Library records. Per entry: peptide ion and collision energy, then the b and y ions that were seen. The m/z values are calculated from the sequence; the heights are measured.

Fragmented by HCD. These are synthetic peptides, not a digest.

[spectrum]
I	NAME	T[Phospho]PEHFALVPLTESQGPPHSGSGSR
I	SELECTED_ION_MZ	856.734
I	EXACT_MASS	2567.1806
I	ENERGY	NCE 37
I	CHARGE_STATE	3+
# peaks
175.119, 13 y1
319.172, 6 y3
344.162, 12 y7++
392.688, 18 y8++
441.215, 43 y9++
463.226, 21 y5
469.726, 23 y10++
550.258, 42 y6
577.271, 6 y12++
687.317, 24 y7
692.316, 13 y14++
784.370, 58 y8
797.384, 54 y16++
846.919, 8 y17++
876.365, 6 b7
881.422, 71 y9
938.444, 100 y10
975.434, 15 b8
1066.502, 19 y11
1153.534, 41 y12
1282.577, 17 y13
1383.625, 27 y14
1593.762, 34 y16

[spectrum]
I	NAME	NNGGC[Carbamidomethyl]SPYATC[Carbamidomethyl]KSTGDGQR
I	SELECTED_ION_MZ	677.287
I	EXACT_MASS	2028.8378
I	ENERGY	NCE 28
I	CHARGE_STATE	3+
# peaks
175.119, 2 y1
229.093, 28 b2
286.115, 5 b3
343.136, 6 b4
360.199, 15 y3
424.715, 2 y8++
503.167, 2 b5
504.730, 7 y9++
532.247, 7 y5
555.254, 12 y10++
590.772, 12 y11++
633.295, 7 y6
720.327, 13 y7
720.830, 84 y13++
764.346, 62 y14++
844.362, 27 y15++
848.422, 3 y8
872.872, 41 y16++
901.383, 100 y17++
958.405, 4 y18++
1008.453, 4 y9
1109.500, 4 y10
1180.537, 2 y11

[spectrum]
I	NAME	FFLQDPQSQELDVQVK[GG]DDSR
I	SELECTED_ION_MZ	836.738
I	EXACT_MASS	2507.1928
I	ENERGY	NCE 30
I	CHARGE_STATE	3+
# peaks
175.119, 5 y1
262.151, 46 y2
295.144, 100 b2
367.675, 2 y5++
377.178, 14 y3
408.228, 19 b3
417.209, 8 y6++
481.239, 3 y7++
492.205, 25 y4
530.773, 5 y8++
536.287, 7 b4
588.286, 2 y9++
644.828, 2 y10++
651.314, 18 b5
709.350, 2 y11++
734.343, 51 y5
748.366, 1 b6
773.379, 2 y12++
816.895, 6 y13++
833.411, 41 y6
876.425, 5 b7
880.924, 2 y14++
929.451, 76 y15++
961.470, 41 y7
963.457, 6 b8
986.964, 16 y16++
1050.993, 5 y17++
1060.538, 23 y8
1091.516, 3 b9
1107.535, 6 y18++
1175.565, 30 y9
1220.558, 4 b10
1288.649, 15 y10
1333.642, 1 b11
1417.692, 12 y11
1448.669, 3 b12
1545.750, 4 y12
1547.738, 1 b13
1632.782, 8 y13
1857.894, 1 y15

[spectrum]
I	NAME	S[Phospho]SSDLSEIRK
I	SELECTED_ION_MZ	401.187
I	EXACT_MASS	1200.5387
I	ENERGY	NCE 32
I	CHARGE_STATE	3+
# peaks
147.113, 23 y1
208.653, 7 y3++
255.038, 2 b2
303.214, 16 y2
316.690, 15 y5++
373.232, 14 y6++
416.298, 40 y3
430.745, 13 y7++
474.261, 6 y8++
545.341, 38 y4
632.373, 100 y5
745.457, 21 y6
860.484, 9 y7

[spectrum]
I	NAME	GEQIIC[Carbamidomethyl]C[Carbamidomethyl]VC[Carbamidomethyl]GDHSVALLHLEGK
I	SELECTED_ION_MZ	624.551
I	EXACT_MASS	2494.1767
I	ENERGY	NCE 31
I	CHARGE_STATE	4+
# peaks
147.113, 13 y1
187.071, 59 b2
204.134, 22 y2
315.130, 100 b3
333.177, 16 y3
428.214, 26 b4
446.261, 25 y4
583.320, 31 y5
598.959, 17 y16+++
602.346, 7 y11++
652.303, 68 y17+++
688.370, 19 y13++
689.997, 5 y18+++
696.404, 19 y6
768.385, 69 y14++
809.488, 6 y7
817.920, 43 y15++
880.525, 26 y8
897.935, 64 y16++
977.950, 79 y17++
1034.492, 13 y18++
1066.625, 18 y10

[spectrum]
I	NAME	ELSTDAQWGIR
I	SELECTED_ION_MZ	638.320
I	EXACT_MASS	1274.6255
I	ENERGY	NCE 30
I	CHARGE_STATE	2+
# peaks
175.119, 22 y1
243.134, 27 b2
288.203, 7 y2
330.166, 2 b3
345.224, 41 y3
473.741, 3 y8++
531.304, 52 y4
573.799, 2 y10++
659.362, 38 y5
730.399, 65 y6
845.426, 91 y7
946.474, 41 y8
1033.506, 100 y9
1146.590, 1 y10

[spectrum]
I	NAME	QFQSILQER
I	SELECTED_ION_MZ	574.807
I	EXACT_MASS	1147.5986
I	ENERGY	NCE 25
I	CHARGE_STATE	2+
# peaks
175.119, 9 y1
276.134, 24 b2
304.162, 16 y2
404.193, 9 b3
432.220, 39 y3
437.243, 8 y7++
491.225, 2 b4
510.777, 3 y8++
545.304, 100 y4
604.309, 1 b5
658.388, 23 y5
745.420, 62 y6
873.479, 41 y7
1020.547, 4 y8

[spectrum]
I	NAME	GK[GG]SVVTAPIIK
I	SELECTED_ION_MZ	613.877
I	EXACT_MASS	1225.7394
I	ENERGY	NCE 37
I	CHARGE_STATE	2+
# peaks
147.113, 16 y1
260.197, 29 y2
300.167, 24 b2
373.281, 1 y3
387.199, 9 b3
470.334, 100 y4
486.267, 5 b4
541.371, 18 y5
585.336, 3 b5
642.419, 30 y6
686.383, 1 b6
741.487, 37 y7
757.420, 6 b7
840.555, 18 y8
927.587, 56 y9
967.557, 2 b9

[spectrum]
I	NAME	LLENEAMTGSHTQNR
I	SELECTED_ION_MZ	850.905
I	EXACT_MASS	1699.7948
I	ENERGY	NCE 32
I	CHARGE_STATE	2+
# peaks
175.119, 9 y1
227.175, 36 b2
289.162, 10 y2
417.220, 16 y3
470.261, 11 b4
516.238, 9 y9++
518.268, 37 y4
551.757, 8 y10++
599.304, 11 b5
655.327, 22 y5
673.299, 26 y12++
737.821, 30 y13++
742.359, 17 y6
794.363, 13 y14++
799.381, 71 y7
900.428, 90 y8
1031.469, 86 y9
1102.506, 100 y10
1231.548, 21 y11
1345.591, 24 y12
1474.634, 27 y13

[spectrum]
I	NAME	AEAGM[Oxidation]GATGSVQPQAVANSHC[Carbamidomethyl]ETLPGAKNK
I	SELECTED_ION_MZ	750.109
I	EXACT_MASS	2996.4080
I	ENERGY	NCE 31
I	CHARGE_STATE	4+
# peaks
147.113, 1 y1
201.087, 11 b2
261.156, 11 y2
272.124, 4 b3
307.685, 4 y6++
329.146, 2 b4
389.251, 5 y3
460.288, 2 y4
476.181, 5 b5
517.309, 4 y5
533.202, 3 b6
604.240, 11 b7
614.362, 59 y6
627.817, 3 y11++
641.323, 39 y18+++
671.333, 3 y12++
705.287, 5 b8
727.446, 6 y7
728.354, 5 y13++
762.309, 6 b9
763.873, 20 y14++
828.494, 5 y8
841.419, 3 y25+++
848.925, 35 y16++
912.955, 8 y17++
948.409, 8 b11
957.536, 5 y9
961.481, 100 y18++
1025.510, 2 y19++
1075.045, 1 y20++
1076.468, 9 b12
1117.567, 8 y10
1118.561, 5 y21++
1147.071, 1 y22++
1254.626, 4 y11
1341.658, 3 y12
1455.701, 3 y13
1526.738, 3 y14

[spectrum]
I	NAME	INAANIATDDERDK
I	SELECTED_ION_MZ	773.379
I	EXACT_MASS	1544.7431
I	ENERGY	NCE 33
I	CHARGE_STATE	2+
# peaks
147.113, 3 y1
228.134, 53 b2
262.140, 2 y2
299.171, 59 b3
370.208, 17 b4
418.241, 7 y3
475.215, 2 y8++
484.251, 22 b5
531.757, 2 y9++
547.283, 34 y4
588.778, 6 y10++
597.336, 10 b6
624.297, 8 y11++
659.815, 16 y12++
662.310, 18 y5
716.837, 14 y13++
777.337, 12 y6
878.385, 37 y7
949.422, 100 y8
1062.506, 27 y9
1176.549, 40 y10
1247.586, 18 y11
1318.623, 16 y12
1399.645, 1 b13
1432.666, 3 y13

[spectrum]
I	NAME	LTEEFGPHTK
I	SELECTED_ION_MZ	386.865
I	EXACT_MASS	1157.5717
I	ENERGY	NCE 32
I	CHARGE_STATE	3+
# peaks
147.113, 21 y1
193.113, 2 y3++
215.139, 24 b2
241.640, 7 y4++
248.160, 44 y2
270.150, 15 y5++
343.685, 17 y6++
344.182, 6 b3
385.219, 37 y3
408.206, 2 y7++
472.727, 2 y8++
473.224, 2 b4
482.272, 51 y4
523.251, 7 y9++
539.294, 100 y5
686.362, 80 y6
815.405, 54 y7
944.447, 9 y8